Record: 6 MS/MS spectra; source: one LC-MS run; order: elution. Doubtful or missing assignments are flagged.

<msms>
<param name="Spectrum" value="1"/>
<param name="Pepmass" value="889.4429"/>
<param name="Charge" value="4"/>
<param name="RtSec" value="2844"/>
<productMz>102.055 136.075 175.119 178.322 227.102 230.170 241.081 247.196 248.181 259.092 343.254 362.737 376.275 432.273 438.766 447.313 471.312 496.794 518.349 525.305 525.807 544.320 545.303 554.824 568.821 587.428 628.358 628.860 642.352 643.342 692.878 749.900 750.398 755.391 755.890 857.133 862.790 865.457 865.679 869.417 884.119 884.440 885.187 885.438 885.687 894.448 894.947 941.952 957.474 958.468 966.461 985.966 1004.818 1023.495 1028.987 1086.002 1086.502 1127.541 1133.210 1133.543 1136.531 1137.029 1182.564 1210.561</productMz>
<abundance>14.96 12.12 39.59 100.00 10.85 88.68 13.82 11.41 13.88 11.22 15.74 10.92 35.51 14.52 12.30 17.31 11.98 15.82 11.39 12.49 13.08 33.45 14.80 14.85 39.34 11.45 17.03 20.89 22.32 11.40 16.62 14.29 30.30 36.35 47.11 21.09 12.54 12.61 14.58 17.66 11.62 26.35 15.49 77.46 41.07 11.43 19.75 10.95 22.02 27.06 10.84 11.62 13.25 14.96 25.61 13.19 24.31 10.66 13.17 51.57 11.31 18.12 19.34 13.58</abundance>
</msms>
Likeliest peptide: (tmt)-K(tmt)FEEGSFTNSSDQ(deam)EPEGLRPSGGDVQAAR (strong)
Peaks accounted for: 230.170 whole tag, 885.438 b12-H2O++, 755.890 y15++ M+1, 175.119 y1, 568.821 b6++, 755.391 y15++, 544.320 y5, 884.440 y17++, 1028.987 y20++, 1086.502 y21++ M+1, 642.352 b7++, 957.474 y10, 894.947 b12++ M+1, 1137.029 b16++ M+1, 692.878 b8++, 496.794 b4++, 885.187 precursor-NH3++++, 102.055 imm E, 1023.495 b14++, 432.273 b3++, 749.900 b9++, 1086.002 y21++, 525.807 b5++ M+1, 525.305 b5++, 587.428 b1, 894.448 b12++, 1136.531 b16++, 941.952 y18++, 1127.541 b28+++

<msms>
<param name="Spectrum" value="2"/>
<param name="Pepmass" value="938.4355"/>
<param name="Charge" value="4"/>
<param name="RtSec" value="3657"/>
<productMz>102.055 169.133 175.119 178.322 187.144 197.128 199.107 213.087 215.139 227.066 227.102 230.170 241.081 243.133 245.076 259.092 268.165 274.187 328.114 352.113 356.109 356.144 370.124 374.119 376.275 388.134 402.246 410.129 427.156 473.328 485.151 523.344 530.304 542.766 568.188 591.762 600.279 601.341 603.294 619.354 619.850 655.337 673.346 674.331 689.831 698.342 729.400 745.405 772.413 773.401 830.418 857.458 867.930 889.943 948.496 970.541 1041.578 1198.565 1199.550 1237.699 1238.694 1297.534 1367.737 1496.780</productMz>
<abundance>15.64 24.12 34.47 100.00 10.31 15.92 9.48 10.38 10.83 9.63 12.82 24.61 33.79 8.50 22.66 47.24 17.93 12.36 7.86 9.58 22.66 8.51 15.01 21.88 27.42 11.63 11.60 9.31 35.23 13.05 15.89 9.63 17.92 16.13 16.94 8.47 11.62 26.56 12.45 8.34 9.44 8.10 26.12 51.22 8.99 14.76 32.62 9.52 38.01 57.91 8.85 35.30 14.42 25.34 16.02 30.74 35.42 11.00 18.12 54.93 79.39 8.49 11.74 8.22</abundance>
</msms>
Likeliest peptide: (tmt)-GNN(deam)SAVGS(ph)NADLTIEEDEEEEPVALQQAQQVR (weak) / (tmt)-GN(deam)NSAVGS(ph)NADLTIEEDEEEEPVALQQAQQVR (weak)
Peaks accounted for under the best match: 1238.694 y11 M+1, 773.401 b6, 1237.699 y11, 674.331 b5, 1041.578 y9, 857.458 y7, 175.119 y1, 729.400 y6, 970.541 y8, 601.341 y5, 230.170 whole tag, 356.109 int EED-H2O, 374.119 int EED, 1199.550 b11-H3PO4, 268.165 int PVA, 530.304 y4, 102.055 imm E, 370.124 int EEE-H2O, 603.294 b4, 274.187 y2, 388.134 int EEE, 402.246 y3, 745.405 a6, 619.850 y11++ M+1, 830.418 b7, 356.144 int EEP, 1297.534 b11, 619.354 y11++

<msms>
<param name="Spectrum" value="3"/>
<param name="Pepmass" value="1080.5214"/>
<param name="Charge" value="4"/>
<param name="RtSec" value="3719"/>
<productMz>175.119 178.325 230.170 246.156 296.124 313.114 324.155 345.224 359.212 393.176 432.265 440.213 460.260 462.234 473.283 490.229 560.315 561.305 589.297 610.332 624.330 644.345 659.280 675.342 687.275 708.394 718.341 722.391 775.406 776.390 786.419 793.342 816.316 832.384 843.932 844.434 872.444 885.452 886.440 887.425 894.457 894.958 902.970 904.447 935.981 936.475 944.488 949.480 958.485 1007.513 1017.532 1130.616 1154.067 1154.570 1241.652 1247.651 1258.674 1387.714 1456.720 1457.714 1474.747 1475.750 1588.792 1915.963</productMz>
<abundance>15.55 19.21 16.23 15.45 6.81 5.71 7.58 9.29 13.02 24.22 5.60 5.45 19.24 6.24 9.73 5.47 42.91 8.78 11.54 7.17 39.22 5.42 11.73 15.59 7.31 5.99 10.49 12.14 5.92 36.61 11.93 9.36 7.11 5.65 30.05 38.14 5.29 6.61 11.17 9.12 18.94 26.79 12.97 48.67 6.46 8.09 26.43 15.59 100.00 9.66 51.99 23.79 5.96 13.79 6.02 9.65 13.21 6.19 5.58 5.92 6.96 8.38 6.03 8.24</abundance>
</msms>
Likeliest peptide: (tmt)-ETPSC(mmts)PK(tmt)PVQDTQPPES(ph)PVENSEQLLQTN(deam)SGAVAR (strong)
Peaks accounted for: 958.485 b13++, 1017.532 y10, 904.447 y9, 560.315 y6, 624.330 b7++, 844.434 b11++ M+1, 776.390 y8, 843.932 b11++, 894.958 b12++ M+1, 1130.616 y11, 460.260 b2, 894.457 b12++, 230.170 whole tag, 675.342 y7, 949.480 b13-H2O++, 175.119 y1, 246.156 y2, 1154.570 b17-H3PO4++, 1258.674 y12, 359.212 b1, 722.391 b9++, 786.419 b10++, 886.440 y9-H2O, 473.283 y5, 1247.651 b7, 793.342 b5, 345.224 y3, 887.425 y9-NH3, 1475.750 y14 M+1, 1915.963 b13, 324.155 int PPE, 687.275 int PPES(ph)PV, 1474.747 y14, 885.452 b12-H2O++, 1387.714 y13, 1588.792 y15, 1241.652 y12-NH3, 1457.714 y14-NH3, 432.265 a2, 440.213 int PVQD, 644.345 b4

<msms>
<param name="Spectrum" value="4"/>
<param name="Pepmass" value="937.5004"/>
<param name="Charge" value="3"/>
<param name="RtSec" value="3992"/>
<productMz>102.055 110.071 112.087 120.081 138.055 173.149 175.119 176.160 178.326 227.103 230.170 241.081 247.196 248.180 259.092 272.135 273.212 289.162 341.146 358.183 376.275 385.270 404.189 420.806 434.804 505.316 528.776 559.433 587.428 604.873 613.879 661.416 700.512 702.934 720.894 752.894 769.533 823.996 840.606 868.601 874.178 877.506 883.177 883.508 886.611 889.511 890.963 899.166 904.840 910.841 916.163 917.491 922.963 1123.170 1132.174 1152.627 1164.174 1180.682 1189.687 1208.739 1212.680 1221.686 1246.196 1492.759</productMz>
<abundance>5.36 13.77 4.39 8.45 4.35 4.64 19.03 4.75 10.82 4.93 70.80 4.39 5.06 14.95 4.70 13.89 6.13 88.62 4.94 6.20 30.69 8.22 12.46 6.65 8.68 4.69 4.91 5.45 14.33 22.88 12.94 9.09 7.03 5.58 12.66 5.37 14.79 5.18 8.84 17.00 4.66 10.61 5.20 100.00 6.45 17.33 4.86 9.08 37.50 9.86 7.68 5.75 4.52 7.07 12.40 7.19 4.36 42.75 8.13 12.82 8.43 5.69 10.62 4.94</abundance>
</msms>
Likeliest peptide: (tmt)-K(tmt)LSVPQDLM(ox)IEELS(ph)LRN(deam)NR (moderate)
Peaks accounted for: 289.162 y2, 230.170 whole tag, 904.840 precursor-H3PO4+++, 604.873 b7-H2O++, 175.119 y1, 868.601 b4-H2O, 769.533 b3-H2O, 587.428 b1, 272.135 y2-NH3, 613.879 b7++, 1208.739 b7-H2O, 404.189 y3, 661.416 b8-H2O++, 434.804 b4-H2O++, 1212.680 b17-H3PO4++, 385.270 b3-H2O++, 916.163 precursor-CH4SO+++, 700.512 b2, 886.611 b4, 559.433 a1, 102.055 imm E, 341.146 int PQD, 112.087 imm R-NH3

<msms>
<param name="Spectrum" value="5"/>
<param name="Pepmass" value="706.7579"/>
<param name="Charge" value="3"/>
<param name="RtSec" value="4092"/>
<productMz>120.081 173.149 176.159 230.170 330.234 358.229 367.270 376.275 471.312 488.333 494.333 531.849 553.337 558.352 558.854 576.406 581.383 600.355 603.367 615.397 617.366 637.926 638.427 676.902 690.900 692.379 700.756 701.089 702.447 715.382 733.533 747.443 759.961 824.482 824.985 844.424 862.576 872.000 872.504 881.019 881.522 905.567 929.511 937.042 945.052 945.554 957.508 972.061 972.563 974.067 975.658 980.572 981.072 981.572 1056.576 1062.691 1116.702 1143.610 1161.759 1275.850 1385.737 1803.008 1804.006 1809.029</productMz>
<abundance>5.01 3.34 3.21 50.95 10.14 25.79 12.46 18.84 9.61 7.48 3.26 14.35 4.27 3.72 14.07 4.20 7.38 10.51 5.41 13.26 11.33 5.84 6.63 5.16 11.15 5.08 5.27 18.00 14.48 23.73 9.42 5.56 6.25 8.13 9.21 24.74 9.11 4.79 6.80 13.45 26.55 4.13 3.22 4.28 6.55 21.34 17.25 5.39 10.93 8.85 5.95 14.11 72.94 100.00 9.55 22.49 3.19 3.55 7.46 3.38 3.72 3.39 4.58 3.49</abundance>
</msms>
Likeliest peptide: (tmt)-QLEDELVSLQ(deam)K(tmt)K(tmt) (very strong)
Peaks accounted for: 230.170 whole tag, 881.522 y11++ M+1, 358.229 b1, 844.424 b5, 715.382 b4, 1062.691 y5, 376.275 y1, 701.089 precursor-NH3+++, 957.508 b6, 702.447 y8++, 531.849 y5++, 881.019 y11++, 367.270 y2++, 600.355 b3, 330.234 a1, 471.312 b2, 1056.576 b7, 733.533 y2, 824.985 y10++ M+1, 862.576 y3, 824.482 y10++, 488.333 y4++, 1161.759 y6, 581.383 y6++, 872.504 y11-NH3++, 638.427 y7++ M+1, 759.961 y9++, 975.658 y4, 637.926 y7++, 700.756 precursor-H2O+++, 872.000 b11++, 1385.737 b10, 1143.610 b8, 929.511 a6

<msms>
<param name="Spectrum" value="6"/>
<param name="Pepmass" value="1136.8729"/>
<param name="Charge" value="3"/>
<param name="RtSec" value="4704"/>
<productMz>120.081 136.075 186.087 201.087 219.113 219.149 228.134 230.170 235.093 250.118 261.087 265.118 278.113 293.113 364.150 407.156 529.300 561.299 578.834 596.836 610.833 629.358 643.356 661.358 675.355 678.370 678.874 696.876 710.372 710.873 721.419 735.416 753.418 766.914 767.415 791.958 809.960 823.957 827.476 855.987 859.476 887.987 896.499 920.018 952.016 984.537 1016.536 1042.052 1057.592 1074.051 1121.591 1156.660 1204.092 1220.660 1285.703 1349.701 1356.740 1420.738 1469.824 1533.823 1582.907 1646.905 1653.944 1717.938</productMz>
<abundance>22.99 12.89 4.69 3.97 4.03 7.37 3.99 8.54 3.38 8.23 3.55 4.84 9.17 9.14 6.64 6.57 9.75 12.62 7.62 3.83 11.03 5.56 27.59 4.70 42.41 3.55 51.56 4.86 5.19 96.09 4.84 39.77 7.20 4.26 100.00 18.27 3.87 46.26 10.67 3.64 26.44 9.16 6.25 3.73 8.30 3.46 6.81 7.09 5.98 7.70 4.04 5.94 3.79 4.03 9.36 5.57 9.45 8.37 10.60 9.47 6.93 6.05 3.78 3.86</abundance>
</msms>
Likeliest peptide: (tmt)-M(ox)K(tmt)EEEVEALLAGQEDSNGC(mmts)INYEAFV (strong)
Peaks accounted for: 767.415 b9++, 710.873 b8++, 823.957 b10++, 675.355 b7++, 859.476 b11++, 120.081 imm F, 136.075 imm Y, 561.299 b5++, 610.833 b6++, 1469.824 b9-CH4SO, 1533.823 b9, 1356.740 b8-CH4SO, 1285.703 b7-CH4SO, 278.113 int NY, 887.987 b12++, 293.113 int YE, 230.170 whole tag, 1420.738 b8, 952.016 b13++, 250.118 int NY-CO, 1074.051 b15++, 1582.907 b10-CH4SO, 1016.536 b14++, 364.150 int YEA, 407.156 int NYE, 1646.905 b10, 1057.592 b5-CH4SO, 1156.660 b6-CH4SO, 1349.701 b7, 265.118 int YE-CO, 186.087 int GQ, 1121.591 b5, 219.113 int AF, 1220.660 b6, 228.134 int IN, 201.087 int EA, 1717.938 b11, 1653.944 b11-CH4SO

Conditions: organism=Mus musculus. Recorded for this sample: strain: C57BL/6J; material: quadriceps muscle; extract: TiO2 phosphopeptide enrichment (acetyl-lysine flow-through); sex: female; mixed groups: young, aged, aged + Corylin, pooled reference. Digestion protease: trypsin. These spectra were measured on Orbitrap Fusion Lumos.